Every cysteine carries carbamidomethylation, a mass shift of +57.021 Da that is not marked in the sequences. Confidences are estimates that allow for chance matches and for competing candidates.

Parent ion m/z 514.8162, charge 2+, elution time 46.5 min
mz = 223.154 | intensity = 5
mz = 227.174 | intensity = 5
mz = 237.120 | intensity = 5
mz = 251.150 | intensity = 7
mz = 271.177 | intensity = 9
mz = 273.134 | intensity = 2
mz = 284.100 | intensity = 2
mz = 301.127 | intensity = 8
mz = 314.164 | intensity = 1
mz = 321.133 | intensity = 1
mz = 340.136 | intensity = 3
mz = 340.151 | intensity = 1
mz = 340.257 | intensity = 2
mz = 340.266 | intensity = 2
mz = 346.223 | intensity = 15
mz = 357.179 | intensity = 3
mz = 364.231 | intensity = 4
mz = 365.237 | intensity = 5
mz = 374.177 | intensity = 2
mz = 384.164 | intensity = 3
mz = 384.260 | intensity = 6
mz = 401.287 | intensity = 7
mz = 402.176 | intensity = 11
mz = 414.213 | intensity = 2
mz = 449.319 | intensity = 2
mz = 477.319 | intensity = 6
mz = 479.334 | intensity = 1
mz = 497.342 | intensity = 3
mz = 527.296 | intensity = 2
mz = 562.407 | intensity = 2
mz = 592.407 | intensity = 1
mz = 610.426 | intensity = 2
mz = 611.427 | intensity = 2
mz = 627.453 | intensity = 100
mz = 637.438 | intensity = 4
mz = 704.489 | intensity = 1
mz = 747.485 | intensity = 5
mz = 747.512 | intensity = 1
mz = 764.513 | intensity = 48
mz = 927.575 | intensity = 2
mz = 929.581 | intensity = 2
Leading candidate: TYHLLIIR [0.98]
Modified residues: none; Monoisotopic mass: 1027.6179 Da; Mass error: -0.0 ppm; Matched intensity: 83%
Annotated peaks: 223.154 is int(HL-CO), 227.174 is int(LL), 237.120 is a2, 251.150 is int(HL), 271.177 is y2-NH3, 273.134 is int(YH-CO), 301.127 is int(YH), 340.257 is int(LLI), 364.231 is int(HLL), 374.177 is a3, 384.164 is b3-H2O, 384.260 is y3-NH3, 401.287 is y3, 402.176 is b3, 414.213 is int(YHL), 477.319 is int(HLLI), 497.342 is y4-NH3, 527.296 is int(YHLL), 610.426 is y5-NH3, 627.453 is y5, 747.485 is y6-NH3, 764.513 is y6, 927.575 is y7

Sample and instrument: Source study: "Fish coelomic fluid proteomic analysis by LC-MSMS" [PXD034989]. Cleaved with trypsin. Tandem mass spectra were obtained on timsTOF Pro.